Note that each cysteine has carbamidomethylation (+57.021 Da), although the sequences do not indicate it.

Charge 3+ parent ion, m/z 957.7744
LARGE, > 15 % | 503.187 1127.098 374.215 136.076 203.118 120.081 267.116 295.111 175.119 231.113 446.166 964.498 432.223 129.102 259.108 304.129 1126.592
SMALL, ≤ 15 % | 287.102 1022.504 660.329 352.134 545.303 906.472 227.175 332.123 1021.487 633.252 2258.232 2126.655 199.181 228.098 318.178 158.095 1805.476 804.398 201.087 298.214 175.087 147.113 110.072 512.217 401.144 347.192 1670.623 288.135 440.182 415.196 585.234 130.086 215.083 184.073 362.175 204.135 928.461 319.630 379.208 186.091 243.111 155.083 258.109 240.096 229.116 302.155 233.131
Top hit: M[Oxidation]FGYNGWAHSITQQNVDFVDLNNGK
How sure: very likely, 90%
Could also be: none close
PTMs: oxidation on M1
Monoisotopic mass: 2870.3082 Da
Precursor mass error: -2.4 ppm
Bond coverage: 10 of 24
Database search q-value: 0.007
Taxon: Homo sapiens
Termini: one end was not made by the enzyme
Assigned peaks:
136.076,immonium Y
120.081,immonium F
267.116,a2
295.111,b2
231.113,b2-CH4SO
432.223,y4
129.102,y1-H2O
660.329,y6
352.134,b3
545.303,y5
906.472,y8
1021.487,y9
318.178,y3
147.113,y1
110.072,immonium H
288.135,b3-CH4SO
415.196,y4-NH3
130.086,y1-NH3
362.175,int VDF
204.135,y2

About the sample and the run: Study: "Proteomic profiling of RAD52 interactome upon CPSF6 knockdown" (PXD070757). Organism(s): Homo sapiens. Conditions of this sample: strain: HEK293T; material: cells; treatment: RAD52-FLAG bait; extract: anti-FLAG immunoprecipitation. Protease for the digest: trypsin. These are HCD spectra acquired on Q Exactive.